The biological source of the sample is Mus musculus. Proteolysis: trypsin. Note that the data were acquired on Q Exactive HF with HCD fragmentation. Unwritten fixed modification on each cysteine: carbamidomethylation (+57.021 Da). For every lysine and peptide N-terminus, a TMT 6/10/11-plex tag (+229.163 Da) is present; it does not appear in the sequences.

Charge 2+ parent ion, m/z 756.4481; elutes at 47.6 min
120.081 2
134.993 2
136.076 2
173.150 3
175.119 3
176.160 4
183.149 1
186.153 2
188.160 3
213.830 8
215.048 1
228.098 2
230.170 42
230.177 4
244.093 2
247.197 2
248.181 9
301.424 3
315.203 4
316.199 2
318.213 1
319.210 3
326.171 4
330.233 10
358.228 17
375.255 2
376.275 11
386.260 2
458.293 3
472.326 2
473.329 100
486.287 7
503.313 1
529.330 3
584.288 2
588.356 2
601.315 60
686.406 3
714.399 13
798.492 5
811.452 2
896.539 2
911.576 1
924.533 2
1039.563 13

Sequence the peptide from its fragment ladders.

For precursor m/z 756.4481 and charge 2+: neutral mass 1510.882 Da.

y ladder, starting at 19.018 for water plus a proton, read from the C-terminus:
y1 376.275: +357.257 = K(+229.16)
y2 473.329: +97.054 = P
y3 588.356: +115.027 = D
y5 798.492: +210.136 = a mass that would fit L/I + P
y6 911.576: +113.084 = L/I
From the last y ion to the whole peptide (MH+): 600.31 = a stretch that the mass alone does not identify

b series, reading in from the N-terminus, initial value a proton (1.007):
b1 358.228: +357.221 = Q with the terminal +229.16
b2 486.287: +128.059 = Q
b3 601.315: +115.028 = D
b4 714.399: +113.084 = L/I
b5 811.452: +97.053 = P
b6 924.533: +113.081 = L/I
b7 1039.563: +115.030 = D
The whole peptide (MH+ - H2O) lies 454.32 above the last b ion, matching a mass that would fit K(+229.16) + P

Assigned peptide QQDLPLDPK, theoretical mass 1510.876 Da. The ladders do not distinguish L from I.

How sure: 99%
Assigned peaks:
473.33	y2
601.32	b3
230.17	cleaved tag
358.23	b1
1039.56	b7
714.40	b4
376.28	y1
330.23	a1
486.29	b2
798.49	y5
326.17	internal-DLP
686.41	a4
458.29	a2
811.45	b5
584.29	b3-NH3
588.36	y3
896.54	a6
924.53	b6
244.09	internal-QD
911.58	y6